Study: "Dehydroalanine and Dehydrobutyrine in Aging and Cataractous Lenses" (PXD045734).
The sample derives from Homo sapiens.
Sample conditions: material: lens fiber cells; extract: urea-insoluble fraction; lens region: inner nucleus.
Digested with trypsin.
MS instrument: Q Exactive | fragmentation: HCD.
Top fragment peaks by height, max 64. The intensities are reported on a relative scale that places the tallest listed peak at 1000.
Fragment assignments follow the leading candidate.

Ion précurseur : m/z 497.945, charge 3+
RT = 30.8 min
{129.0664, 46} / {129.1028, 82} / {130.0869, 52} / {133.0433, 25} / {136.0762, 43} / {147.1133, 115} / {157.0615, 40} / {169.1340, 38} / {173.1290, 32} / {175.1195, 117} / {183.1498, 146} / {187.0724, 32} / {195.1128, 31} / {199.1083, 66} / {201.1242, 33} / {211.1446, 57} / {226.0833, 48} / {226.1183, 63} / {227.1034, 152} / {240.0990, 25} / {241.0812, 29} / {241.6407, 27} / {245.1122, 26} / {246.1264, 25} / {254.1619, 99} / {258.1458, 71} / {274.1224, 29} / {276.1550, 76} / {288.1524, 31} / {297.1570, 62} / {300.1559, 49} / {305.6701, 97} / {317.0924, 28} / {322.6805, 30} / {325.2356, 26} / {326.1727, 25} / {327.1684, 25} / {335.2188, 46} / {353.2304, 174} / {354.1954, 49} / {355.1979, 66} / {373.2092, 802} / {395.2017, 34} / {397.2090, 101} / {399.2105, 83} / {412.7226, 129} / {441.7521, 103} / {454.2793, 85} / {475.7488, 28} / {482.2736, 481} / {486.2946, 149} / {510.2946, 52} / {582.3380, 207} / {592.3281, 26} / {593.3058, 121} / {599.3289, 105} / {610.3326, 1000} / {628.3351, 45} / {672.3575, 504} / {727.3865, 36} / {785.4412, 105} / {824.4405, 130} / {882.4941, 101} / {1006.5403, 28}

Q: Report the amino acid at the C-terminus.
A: K, lysine.

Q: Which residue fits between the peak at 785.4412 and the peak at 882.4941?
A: Spacing 97.0529 -> proline (P), residue mass 97.0528.

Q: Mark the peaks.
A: 129.1028 [y1-H2O]; 130.0869 [y1-NH3]; 147.1133 [y1]; 183.1498 [internal PL-CO]; 187.0724 [internal GE]; 199.1083 [internal PE-CO]; 211.1446 [internal PL]; 226.1183 [internal QP]; 227.1034 [internal PE]; 241.6407 [b4 2+]; 254.1619 [b2]; 258.1458 [y2-H2O]; 276.1550 [y2]; 297.1570 [b5-NH3 2+]; 300.1559 [internal LGE]; 305.6701 [b5 2+]; 325.2356 [a3]; 326.1727 [internal PVE]; 335.2188 [b3-H2O]; 353.2304 [b3]; 354.1954 [b6 2+]; 355.1979 [y3-H2O]; 373.2092 [y3]; 397.2090 [internal PLGE]; 441.7521 [y8 2+]; 454.2793 [a4]; 482.2736 [b4]; 486.2946 [y4]; 510.2946 [internal PLGEI]; 582.3380 [a5]; 592.3281 [b5-H2O]; 593.3058 [b5-NH3]; 610.3326 [b5]; 672.3575 [y6]; 785.4412 [y7]; 882.4941 [y8]; 1006.5403 [b9]

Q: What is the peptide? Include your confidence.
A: RPVEQPLGEIPEK, near certain, 99%

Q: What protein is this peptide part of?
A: Gap junction alpha-8 protein (GJA8, P48165), residues 238 to 250.

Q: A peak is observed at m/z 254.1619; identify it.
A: mz=254.1619; ion=b2; description=the first 2 residues (RP), charge 1+

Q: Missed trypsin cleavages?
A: No.